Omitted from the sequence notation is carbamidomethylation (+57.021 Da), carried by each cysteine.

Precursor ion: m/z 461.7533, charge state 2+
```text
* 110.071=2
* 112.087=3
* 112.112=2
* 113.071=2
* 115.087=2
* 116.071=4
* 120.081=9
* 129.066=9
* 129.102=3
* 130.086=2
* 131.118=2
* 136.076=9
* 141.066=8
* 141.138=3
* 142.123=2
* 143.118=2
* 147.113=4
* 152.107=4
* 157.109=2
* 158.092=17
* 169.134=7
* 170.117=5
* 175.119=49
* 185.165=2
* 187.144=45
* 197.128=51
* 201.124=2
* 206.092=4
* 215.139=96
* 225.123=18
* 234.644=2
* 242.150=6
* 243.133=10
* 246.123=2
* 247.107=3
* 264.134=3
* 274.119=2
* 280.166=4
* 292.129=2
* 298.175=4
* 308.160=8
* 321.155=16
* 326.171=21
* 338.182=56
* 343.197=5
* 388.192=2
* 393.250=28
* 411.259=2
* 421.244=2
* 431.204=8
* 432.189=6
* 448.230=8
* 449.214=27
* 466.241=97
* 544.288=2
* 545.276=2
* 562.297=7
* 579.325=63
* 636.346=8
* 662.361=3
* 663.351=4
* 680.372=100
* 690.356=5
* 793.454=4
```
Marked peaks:
112.087 → immonium R-NH3
136.076 → immonium Y
157.109 → y1-H2O
158.092 → y1-NH3
175.119 → y1
215.139 → a2
225.123 → b2-H2O
242.150 → int(LQ)
243.133 → b2
264.134 → int(QY-CO)
292.129 → int(QY)
321.155 → y2-NH3
326.171 → b3-H2O
338.182 → y2
343.197 → int(TLQ)
448.230 → y3-H2O
449.214 → y3-NH3
466.241 → y3
562.297 → y4-NH3
579.325 → y4
662.361 → y5-H2O
663.351 → y5-NH3
680.372 → y5
793.454 → y6
Suggested sequence: ELTLQYR - 99%
Modified residues: none
Theoretical neutral mass: 921.4920 Da
Mass error: +0.1 ppm
Share of listed intensity explained: 70%
Bond coverage: 6 of 6
Observed mass: 921.492 Da

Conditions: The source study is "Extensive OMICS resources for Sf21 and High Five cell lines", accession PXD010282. Species listed for the study: Spodoptera frugiperda and Trichoplusia ni. Sample conditions: strain: Sf21; material: cells; extract: tryptic peptides, high pH reversed-phase prefractionated; method: MaxQuant Andromeda peak list, HCD FTMS. Digestion of the proteins employed trypsin. Multiply charged fragments may be listed at their singly charged m/z, since the data were charge-deconvoluted.